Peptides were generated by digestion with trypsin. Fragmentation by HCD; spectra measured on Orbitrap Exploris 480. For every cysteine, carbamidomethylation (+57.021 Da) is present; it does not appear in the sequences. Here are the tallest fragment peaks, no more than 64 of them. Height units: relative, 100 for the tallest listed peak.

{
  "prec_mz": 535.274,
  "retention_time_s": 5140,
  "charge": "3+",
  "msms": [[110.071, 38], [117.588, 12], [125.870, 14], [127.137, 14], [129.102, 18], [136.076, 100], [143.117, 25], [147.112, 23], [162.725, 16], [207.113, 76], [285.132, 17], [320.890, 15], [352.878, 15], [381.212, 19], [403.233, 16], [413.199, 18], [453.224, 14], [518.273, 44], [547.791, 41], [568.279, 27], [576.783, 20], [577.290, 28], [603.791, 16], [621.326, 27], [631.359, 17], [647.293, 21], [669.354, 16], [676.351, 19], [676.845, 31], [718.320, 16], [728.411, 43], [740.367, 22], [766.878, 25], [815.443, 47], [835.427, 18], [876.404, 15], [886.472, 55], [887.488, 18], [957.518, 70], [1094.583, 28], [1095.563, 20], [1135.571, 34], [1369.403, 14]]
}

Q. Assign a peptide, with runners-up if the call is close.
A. AYQFHAASPLHYAK (0.99)

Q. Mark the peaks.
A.
mz,ion
110.071,Imm-H
129.102,y(1)-H2O
136.076,Imm-Y
147.112,y(1)
207.113,a(2)
381.212,y(3)
518.273,y(4)
547.791,y(10)++
603.791,b(11)-NH3++
621.326,y(11)++
631.359,y(5)
647.293,b(5)
676.351,y(12)-H2O++
676.845,y(12)-NH3++
718.320,b(6)
728.411,y(6)
766.878,y(13)++
815.443,y(7)
876.404,b(8)
886.472,y(8)
957.518,y(9)
1094.583,y(10)

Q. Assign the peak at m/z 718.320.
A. Peak at m/z 718.320, assigned b(6): the first 6 residues (AYQFHA), charge 1+.